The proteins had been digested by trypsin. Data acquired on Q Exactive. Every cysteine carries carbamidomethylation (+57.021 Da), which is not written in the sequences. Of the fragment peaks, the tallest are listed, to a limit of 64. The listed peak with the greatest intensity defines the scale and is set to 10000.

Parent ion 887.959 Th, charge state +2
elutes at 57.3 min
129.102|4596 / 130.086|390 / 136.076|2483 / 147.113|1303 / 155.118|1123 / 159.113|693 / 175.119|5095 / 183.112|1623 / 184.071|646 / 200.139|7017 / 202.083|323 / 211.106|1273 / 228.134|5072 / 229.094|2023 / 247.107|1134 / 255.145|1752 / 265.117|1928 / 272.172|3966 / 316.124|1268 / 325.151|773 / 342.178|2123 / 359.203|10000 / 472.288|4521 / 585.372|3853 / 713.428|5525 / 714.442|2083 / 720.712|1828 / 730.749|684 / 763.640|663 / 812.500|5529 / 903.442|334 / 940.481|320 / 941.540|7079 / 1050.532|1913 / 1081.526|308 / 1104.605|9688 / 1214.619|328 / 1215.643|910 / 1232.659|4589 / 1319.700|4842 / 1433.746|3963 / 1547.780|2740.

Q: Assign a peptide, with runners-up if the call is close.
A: NLNNSQYEVQIISPR
How sure: very high

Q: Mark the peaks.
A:
* 136.076 = Imm-Y
* 175.119 = y1
* 184.071 = internal NS-H2O
* 200.139 = a2
* 202.083 = internal NS
* 211.106 = b2-NH3
* 228.134 = b2
* 229.094 = internal NN
* 255.145 = y2-NH3
* 272.172 = y2
* 316.124 = internal NNS
* 325.151 = b3-NH3
* 342.178 = b3
* 359.203 = y3
* 472.288 = y4
* 585.372 = y5
* 713.428 = y6
* 812.500 = y7
* 941.540 = y8
* 1104.605 = y9
* 1215.643 = y10-NH3
* 1232.659 = y10
* 1319.700 = y11
* 1433.746 = y12
* 1547.780 = y13

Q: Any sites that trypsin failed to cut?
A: No site was missed.